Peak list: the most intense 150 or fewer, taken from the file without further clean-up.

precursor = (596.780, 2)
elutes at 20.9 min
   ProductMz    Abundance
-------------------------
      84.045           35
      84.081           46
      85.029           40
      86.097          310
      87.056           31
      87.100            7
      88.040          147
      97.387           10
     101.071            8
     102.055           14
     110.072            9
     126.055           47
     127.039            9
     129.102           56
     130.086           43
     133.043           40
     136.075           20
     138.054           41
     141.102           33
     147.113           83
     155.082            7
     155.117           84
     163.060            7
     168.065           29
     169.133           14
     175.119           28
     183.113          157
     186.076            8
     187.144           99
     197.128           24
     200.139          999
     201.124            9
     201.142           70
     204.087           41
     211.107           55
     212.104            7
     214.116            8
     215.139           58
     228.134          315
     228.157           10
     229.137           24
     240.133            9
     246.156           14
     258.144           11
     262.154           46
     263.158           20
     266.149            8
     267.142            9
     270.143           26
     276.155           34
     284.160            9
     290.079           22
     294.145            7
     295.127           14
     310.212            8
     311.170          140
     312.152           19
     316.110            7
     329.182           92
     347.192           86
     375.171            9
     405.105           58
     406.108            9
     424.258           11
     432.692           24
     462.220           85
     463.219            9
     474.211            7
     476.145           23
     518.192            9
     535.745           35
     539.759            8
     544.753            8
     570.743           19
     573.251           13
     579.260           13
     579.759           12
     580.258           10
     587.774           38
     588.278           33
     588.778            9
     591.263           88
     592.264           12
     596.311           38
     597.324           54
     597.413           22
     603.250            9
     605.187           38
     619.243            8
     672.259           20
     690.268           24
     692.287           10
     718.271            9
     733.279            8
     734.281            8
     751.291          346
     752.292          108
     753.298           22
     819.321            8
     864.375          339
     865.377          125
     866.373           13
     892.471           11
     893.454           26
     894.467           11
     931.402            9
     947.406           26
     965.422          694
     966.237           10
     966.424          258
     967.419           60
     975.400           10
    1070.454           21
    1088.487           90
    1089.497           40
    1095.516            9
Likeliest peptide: NLTLC(+57.02)EDAEK (firm)
Molecular formula: C48H81N13O20S
Intensity explained: 79%
Backbone bonds with an ion: 9 of 9
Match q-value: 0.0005
Peak labels: 84.045 -> Imm-E-18, 84.081 -> Imm-K-17, 86.097 -> Imm-L/I, 87.056 -> a(1), 87.100 -> Imm-L/I M+1, 88.040 -> Imm-D, 102.055 -> Imm-E, 129.102 -> y(1)-18, 130.086 -> y(1)-17, 133.043 -> Imm-C(cam), 147.113 -> y(1), 187.144 -> internal LT-28, 197.128 -> internal LT-18, 200.139 -> a(2), 201.142 -> a(2) M+1, 211.107 -> b(2)-17, 215.139 -> internal LT, 228.134 -> b(2), 229.137 -> b(2) M+1, 258.144 -> y(2)-18, 276.155 -> y(2), 290.079 -> internal C(+57.02)E, 311.170 -> b(3)-18, 312.152 -> b(3)-17, 329.182 -> b(3), 347.192 -> y(3), 375.171 -> internal TLC(+57.02), 405.105 -> internal C(+57.02)ED, 406.108 -> internal C(+57.02)ED M+1, 424.258 -> b(4)-18, 432.692 -> y(7)(2+), 462.220 -> y(4), 463.219 -> y(4) M+1, 474.211 -> y(8)-18(2+), 476.145 -> internal C(+57.02)EDA, 518.192 -> internal LC(+57.02)ED, 539.759 -> y(9)(2+), 573.251 -> y(5)-18, 587.774 -> parent-18(2+), 588.278 -> parent-18(2+) M+1, 588.778 -> parent-18(2+) M+2, 591.263 -> y(5), 592.264 -> y(5) M+1, 733.279 -> y(6)-18, 751.291 -> y(6), 752.292 -> y(6) M+1, 753.298 -> y(6) M+2, 864.375 -> y(7), 865.377 -> y(7) M+1, 866.373 -> y(7) M+2, 947.406 -> y(8)-18, 965.422 -> y(8), 966.424 -> y(8) M+1, 967.419 -> y(8) M+2

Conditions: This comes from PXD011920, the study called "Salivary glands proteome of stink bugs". Salivary glands of four mature females per species dissected, sonicated in extraction buffer, centrifuged; reduced, alkylated, 2D Clean-Up Kit, in-solution trypsin digestion; nanoLC-ESI Q Exactive Plus, positive mode. Recorded for this sample: material: salivary glands (mature females); extract: soluble protein, trypsin digest. Proteolysis: trypsin. Mass spectrometer used: Q Exactive Plus.